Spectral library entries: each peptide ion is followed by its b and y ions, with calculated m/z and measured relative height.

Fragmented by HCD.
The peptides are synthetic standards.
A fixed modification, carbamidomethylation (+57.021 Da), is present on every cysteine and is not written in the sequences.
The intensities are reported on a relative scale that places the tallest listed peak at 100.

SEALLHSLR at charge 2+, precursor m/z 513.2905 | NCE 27
m/z 175.119 I 9 y1
m/z 217.082 I 49 b2
m/z 256.651 I 8 y4^2+
m/z 288.119 I 75 b3
m/z 313.193 I 12 y5^2+
m/z 369.735 I 22 y6^2+
m/z 375.235 I 31 y3
m/z 401.203 I 33 b4
m/z 405.253 I 74 y7^2+
m/z 469.775 I 12 y8^2+
m/z 512.294 I 100 y4
m/z 514.287 I 8 b5
m/z 625.378 I 82 y5
m/z 651.346 I 10 b6
m/z 738.462 I 31 y6
m/z 809.499 I 51 y7
m/z 851.462 I 2 b8

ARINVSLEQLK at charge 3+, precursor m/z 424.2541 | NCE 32
m/z 147.113 I 12 y1
m/z 228.146 I 11 b2
m/z 260.197 I 16 y2
m/z 277.674 I 2 b5^2+
m/z 315.695 I 2 y5^2+
m/z 321.190 I 4 b6^2+
m/z 341.230 I 6 b3
m/z 388.255 I 9 y3
m/z 455.272 I 100 b4
m/z 517.298 I 34 y4
m/z 554.341 I 37 b5
m/z 630.382 I 35 y5
m/z 641.373 I 11 b6
m/z 717.414 I 27 y6
m/z 754.457 I 2 b7

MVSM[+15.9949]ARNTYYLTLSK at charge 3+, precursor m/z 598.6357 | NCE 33
m/z 147.113 I 32 y1
m/z 231.116 I 38 b2
m/z 234.145 I 85 y2
m/z 347.229 I 35 y3
m/z 448.277 I 40 y4
m/z 561.361 I 20 y5
m/z 665.362 I 12 y11^2+
m/z 724.424 I 22 y6
m/z 738.879 I 5 y12^2+
m/z 782.395 I 100 y13^2+
m/z 831.930 I 35 y14^2+
m/z 887.487 I 5 y7
m/z 907.412 I 5 b8
m/z 1070.476 I 5 b9

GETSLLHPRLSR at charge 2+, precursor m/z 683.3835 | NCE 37
m/z 175.119 I 100 y1
m/z 187.071 I 44 b2
m/z 262.151 I 9 y2
m/z 288.119 I 19 b3
m/z 375.151 I 10 b4
m/z 375.235 I 14 y3
m/z 383.228 I 25 y6^2+
m/z 439.770 I 9 y7^2+
m/z 488.235 I 14 b5
m/z 496.312 I 10 y8^2+
m/z 539.828 I 11 y9^2+
m/z 590.352 I 51 y10^2+
m/z 601.319 I 6 b6
m/z 628.389 I 48 y5
m/z 738.378 I 19 b7
m/z 765.448 I 21 y6
m/z 878.532 I 12 y7
m/z 1191.648 I 9 b11

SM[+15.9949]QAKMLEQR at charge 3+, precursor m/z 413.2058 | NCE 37
m/z 175.119 I 75 y1
m/z 235.075 I 15 b2
m/z 303.178 I 100 y2
m/z 363.133 I 15 b3
m/z 402.723 I 5 y6^2+
m/z 432.220 I 80 y3
m/z 434.170 I 9 b4
m/z 438.242 I 3 y7^2+
m/z 545.304 I 93 y4
m/z 676.345 I 94 y5
m/z 693.306 I 3 b6
m/z 804.440 I 28 y6
m/z 875.477 I 16 y7

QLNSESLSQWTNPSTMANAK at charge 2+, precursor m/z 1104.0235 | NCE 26
m/z 147.113 I 4 y1
m/z 218.150 I 4 y2
m/z 242.150 I 12 b2
m/z 332.193 I 17 y3
m/z 356.193 I 3 b3
m/z 403.230 I 19 y4
m/z 534.270 I 13 y5
m/z 572.267 I 7 b5
m/z 635.318 I 7 y6
m/z 659.299 I 7 b6
m/z 722.350 I 4 y7
m/z 772.384 I 8 b7
m/z 819.403 I 100 y8
m/z 859.416 I 4 b8
m/z 933.446 I 31 y9
m/z 983.452 I 7 y18^2+
m/z 987.474 I 6 b9
m/z 1034.494 I 55 y10
m/z 1220.573 I 43 y11
m/z 1274.601 I 4 b11
m/z 1348.631 I 15 y12
m/z 1388.644 I 7 b12
m/z 1435.663 I 29 y13
m/z 1635.780 I 11 y15

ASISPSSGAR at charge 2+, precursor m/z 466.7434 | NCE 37
m/z 159.076 I 10 b2
m/z 175.119 I 30 y1
m/z 246.156 I 2 y2
m/z 287.651 I 28 y6^2+
m/z 303.178 I 4 y3
m/z 331.167 I 3 y7^2+
m/z 359.193 I 6 b4
m/z 390.210 I 7 y4
m/z 477.242 I 27 y5
m/z 574.294 I 100 y6
m/z 661.326 I 77 y7
m/z 774.410 I 11 y8

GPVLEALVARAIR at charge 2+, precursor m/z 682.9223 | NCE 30
m/z 175.119 I 100 y1
m/z 254.150 I 67 b3
m/z 435.288 I 67 y8^2+
m/z 1190.726 I 67 b12

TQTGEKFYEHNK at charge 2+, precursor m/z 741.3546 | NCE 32
m/z 147.113 I 16 y1
m/z 230.114 I 100 b2
m/z 261.156 I 66 y2
m/z 331.161 I 23 b3
m/z 398.215 I 46 y3
m/z 626.801 I 53 y10^2+
m/z 668.302 I 28 b11^2+
m/z 690.321 I 29 y5
m/z 837.389 I 45 y6
m/z 965.484 I 31 y7
m/z 1084.495 I 25 b9
m/z 1151.548 I 52 y9
m/z 1221.553 I 32 b10
m/z 1252.596 I 80 y10

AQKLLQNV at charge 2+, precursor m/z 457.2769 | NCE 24
m/z 118.086 I 17 y1
m/z 200.103 I 66 b2
m/z 232.129 I 62 y2
m/z 328.198 I 11 b3
m/z 341.716 I 9 b6^2+
m/z 360.188 I 27 y3
m/z 398.737 I 33 b7^2+
m/z 421.758 I 12 y7^2+
m/z 441.282 I 24 b4
m/z 473.272 I 9 y4
m/z 554.366 I 35 b5
m/z 586.356 I 9 y5
m/z 682.425 I 54 b6
m/z 714.451 I 100 y6
m/z 796.468 I 19 b7
m/z 842.509 I 4 y7

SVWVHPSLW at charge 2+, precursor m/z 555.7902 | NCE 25
m/z 187.108 I 32 b2
m/z 205.097 I 28 y1
m/z 318.181 I 4 y2
m/z 373.187 I 6 b3
m/z 462.740 I 17 y7^2+
m/z 472.255 I 2 b4
m/z 502.266 I 15 y4
m/z 512.274 I 2 y8^2+
m/z 609.314 I 7 b5
m/z 639.325 I 10 y5
m/z 738.393 I 14 y6
m/z 793.399 I 3 b7
m/z 906.483 I 21 b8
m/z 924.473 I 100 y7

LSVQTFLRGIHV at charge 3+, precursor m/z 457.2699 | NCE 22
m/z 201.123 I 18 b2
m/z 255.145 I 4 y2
m/z 421.256 I 2 y7^2+
m/z 471.780 I 11 y8^2+
m/z 535.809 I 32 y9^2+
m/z 585.343 I 77 y10^2+
m/z 626.862 I 2 b11^2+
m/z 628.859 I 100 y11^2+
m/z 942.552 I 1 y8
m/z 1002.573 I 1 b9

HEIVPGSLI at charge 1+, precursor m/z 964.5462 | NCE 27
m/z 267.109 I 22 b2
m/z 380.193 I 40 b3
m/z 479.261 I 100 b4
m/z 486.292 I 60 y5
m/z 585.361 I 17 y6
m/z 720.367 I 5 b7
m/z 833.452 I 13 b8